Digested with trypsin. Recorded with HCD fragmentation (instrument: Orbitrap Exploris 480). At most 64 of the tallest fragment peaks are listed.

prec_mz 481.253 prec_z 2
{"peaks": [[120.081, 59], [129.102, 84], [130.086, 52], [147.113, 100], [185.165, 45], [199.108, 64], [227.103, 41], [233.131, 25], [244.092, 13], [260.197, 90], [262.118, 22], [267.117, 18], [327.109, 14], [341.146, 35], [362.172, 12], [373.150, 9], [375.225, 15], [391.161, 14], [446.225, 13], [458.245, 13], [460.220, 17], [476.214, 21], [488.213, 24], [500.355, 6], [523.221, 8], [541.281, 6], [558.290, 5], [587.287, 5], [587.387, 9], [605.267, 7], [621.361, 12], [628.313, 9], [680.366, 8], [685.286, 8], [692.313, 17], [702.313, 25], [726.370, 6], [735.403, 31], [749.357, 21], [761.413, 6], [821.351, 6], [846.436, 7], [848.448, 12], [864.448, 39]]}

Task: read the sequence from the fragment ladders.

The precursor is at m/z 481.253, its charge is 2+, and its neutral mass is 960.491 Da.

Series: y; read from: C-terminus; start: water plus a proton (19.018):
y1 147.113: +128.095 = K
y2 260.197: +113.084 = L/I
y3 375.225: +115.028 = D
y5 621.361: +246.136 = a mass that would fit F + V
y6 735.403: +114.042 = N
y7 864.448: +129.045 = E
Taking the last y ion from MH+ leaves 97.05 = P

b series from the N-terminal end, starting value H+ (1.007):
b2 227.103: +226.096 = a mass that would fit E + P
b3 341.146: +114.043 = N
b4 488.213: +147.067 = F
b5 587.287: +99.074 = V
b6 702.313: +115.026 = D
The last b ion falls 241.18 short of MH+ minus water, which corresponds to a mass that would fit K + L/I

Matched peptide: PENFVDIK. Calculated mass: 960.492 Da. Caveat: nothing in these steps tells L from I.

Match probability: 0.99
Assigned peaks:
ion	m/z
y1+	147.113
y2+	260.197
y1-H2O+	129.102
a2+	199.108
immonium F	120.081
y1-NH3+	130.086
b2+	227.103
y7+	864.448
b3+	341.146
y6+	735.403
b6+	702.313
b4+	488.213
int(NF)	262.118
int(NFVD)	476.214
a4+	460.220
y3+	375.225
int(ENF)	391.161
int(EN)	244.092
int(FVD)	362.172
y5+	621.361
int(ENF-H2O)	373.150
b6-NH3+	685.286
y7-H2O+	846.436
b5+	587.287